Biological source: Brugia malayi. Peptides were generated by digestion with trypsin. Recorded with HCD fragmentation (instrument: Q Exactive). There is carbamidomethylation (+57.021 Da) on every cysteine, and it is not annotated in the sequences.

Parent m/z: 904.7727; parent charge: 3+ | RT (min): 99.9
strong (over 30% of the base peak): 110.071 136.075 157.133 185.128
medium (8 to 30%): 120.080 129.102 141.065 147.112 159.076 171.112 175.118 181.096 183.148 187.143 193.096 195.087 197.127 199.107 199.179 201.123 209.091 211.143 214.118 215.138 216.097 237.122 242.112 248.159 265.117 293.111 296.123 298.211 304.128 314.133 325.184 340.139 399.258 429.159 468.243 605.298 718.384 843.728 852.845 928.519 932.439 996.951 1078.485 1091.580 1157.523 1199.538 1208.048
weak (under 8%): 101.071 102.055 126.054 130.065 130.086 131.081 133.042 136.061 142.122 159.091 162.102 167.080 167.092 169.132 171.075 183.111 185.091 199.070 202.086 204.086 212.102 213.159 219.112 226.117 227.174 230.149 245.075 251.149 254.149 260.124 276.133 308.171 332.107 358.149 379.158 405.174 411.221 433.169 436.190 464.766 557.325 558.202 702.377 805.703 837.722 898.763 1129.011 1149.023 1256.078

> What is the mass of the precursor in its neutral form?
Neutral mass = 3 × (m/z − 1.00728) = 2711.296 Da.

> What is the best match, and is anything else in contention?
AIITGTYEPTDDETNYPILHGYTK
Estimated confidence: 99%

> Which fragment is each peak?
{"147.112": "y1+", "248.159": "y2+", "411.221": "y3+", "468.243": "y4+", "605.298": "y5+", "718.384": "y6+", "928.519": "y8+", "464.766": "y8++", "1091.580": "y9+", "932.439": "y16++", "996.951": "y17++", "1078.485": "y18++", "1129.011": "y19++", "1157.523": "y20++", "1208.048": "y21++", "805.703": "y21+++", "185.128": "b2+", "298.211": "b3+", "399.258": "b4+", "557.325": "b6+", "129.102": "y1-H2O+", "130.086": "y1-NH3+", "230.149": "y2-H2O+", "1199.538": "y21-NH3++", "1256.078": "y22-NH3++", "702.377": "b7-H2O+", "157.133": "a2+", "898.763": "p-H2O+++", "131.081": "internal-TG-CO", "141.065": "internal-TG-H2O", "159.076": "internal-TG", "167.092": "internal-HG-CO", "171.112": "internal-PT-CO", "181.096": "internal-PT-H2O", "183.148": "internal-PI-CO", "187.143": "internal-IT-CO", "195.087": "internal-HG", "197.127": "internal-IT-H2O", "199.107": "internal-PT", "199.179": "internal-II-CO", "211.143": "internal-PI", "215.138": "internal-IT", "216.097": "internal-TN", "227.174": "internal-II", "237.122": "internal-TY-CO", "242.112": "internal-TGT-H2O", "245.075": "internal-DE", "251.149": "internal-LH", "260.124": "internal-TGT", "265.117": "internal-TY", "293.111": "internal-YE", "296.123": "internal-PTD-H2O", "308.171": "internal-LHG", "314.133": "internal-PTD", "332.107": "internal-TDD", "358.149": "internal-HGY", "379.158": "internal-TNY", "429.159": "internal-PTDD", "558.202": "internal-PTDDE", "102.055": "immonium E", "110.071": "immonium H", "136.075": "immonium Y"}